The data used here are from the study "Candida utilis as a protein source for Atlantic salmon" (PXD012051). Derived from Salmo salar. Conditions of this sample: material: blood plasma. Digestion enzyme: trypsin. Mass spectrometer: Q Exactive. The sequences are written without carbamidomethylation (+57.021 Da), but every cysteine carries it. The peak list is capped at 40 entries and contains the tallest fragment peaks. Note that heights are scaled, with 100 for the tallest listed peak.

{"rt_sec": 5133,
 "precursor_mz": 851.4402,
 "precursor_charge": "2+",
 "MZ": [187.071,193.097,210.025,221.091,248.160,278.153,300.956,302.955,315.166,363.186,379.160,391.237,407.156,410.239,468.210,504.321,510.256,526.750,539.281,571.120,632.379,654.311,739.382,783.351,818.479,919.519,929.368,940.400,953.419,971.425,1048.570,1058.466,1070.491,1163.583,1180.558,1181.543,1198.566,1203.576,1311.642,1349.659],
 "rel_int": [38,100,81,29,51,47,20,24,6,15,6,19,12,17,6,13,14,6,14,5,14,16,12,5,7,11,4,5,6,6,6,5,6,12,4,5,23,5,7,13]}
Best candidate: (pyro)-QLKGEDETSVQLIMK (99%)
Chemical formula: C73H124N18O26S; Calculated mass: 1700.8655 Da; Precursor error: +0.2 ppm; Bond coverage: 12 of 14; Taxon: Salmo salar; Order not fixed by the main ion series: Q1-L2, M14-K15
Identified fragments: y2 278.153; int. KGE 315.166; y3 391.237; b4 410.239; y4 504.321; b10-H2O++ 526.750; b5 539.281; y5 632.379; b6 654.311; y13++ 739.382; b7 783.351; y7 818.479; y8 919.519; b9-H2O 953.419; b9 971.425; y9 1048.570; b10 1070.491; b11 1198.566; b12 1311.642; y12 1349.659